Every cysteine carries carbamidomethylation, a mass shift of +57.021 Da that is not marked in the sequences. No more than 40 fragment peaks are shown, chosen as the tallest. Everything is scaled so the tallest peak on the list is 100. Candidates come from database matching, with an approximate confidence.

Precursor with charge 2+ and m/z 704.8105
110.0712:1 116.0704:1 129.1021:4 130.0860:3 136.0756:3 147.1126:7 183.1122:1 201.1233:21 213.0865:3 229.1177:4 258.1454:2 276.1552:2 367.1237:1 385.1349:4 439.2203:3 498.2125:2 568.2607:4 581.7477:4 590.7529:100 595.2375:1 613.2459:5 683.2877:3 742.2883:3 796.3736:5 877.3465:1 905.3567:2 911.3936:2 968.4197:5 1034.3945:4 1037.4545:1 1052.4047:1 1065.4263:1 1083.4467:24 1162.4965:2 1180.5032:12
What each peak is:
y1	147.1126
y2	276.1552
y3	439.2203
y4	568.2607
y5	683.2877
y6	796.3736
y7	911.3936
y8	968.4197
y9	1083.4467
y10	1180.5032
y10++	590.7529
b2	229.1177
b6	613.2459
y1-H2O	129.1021
y1-NH3	130.0860
y2-H2O	258.1454
y9-H2O	1065.4263
y10-H2O	1162.4965
y10-H2O++	581.7477
b6-H2O	595.2375
a2	201.1233
int PN[Deamidated]	213.0865
int PN[Deamidated]GD	385.1349
imm(Y)	136.0756
Suggested sequence: DLPN[Deamidated]GDIDEYEK (prob. 0.99)
Mods: deamidation on N4 | Theoretical neutral mass: 1407.6042 Da | Precursor error: +1.6 ppm | Bonds covered: 10 of 11 | Source protein: ATP-dependent RNA helicase DDX50 (DDX50, Q9BQ39) | Location: 95-106 | Protein's organism: Homo sapiens | Observed mass: 1407.606 Da | Stretches of unproven order: D1-L2

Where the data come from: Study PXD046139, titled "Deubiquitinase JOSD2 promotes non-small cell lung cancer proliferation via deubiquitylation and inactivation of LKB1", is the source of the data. Origin (species): Homo sapiens. Experimental condition: material: cell lysate affinity pull-down. Digestion enzyme: trypsin. Acquired on Q Exactive Plus with HCD.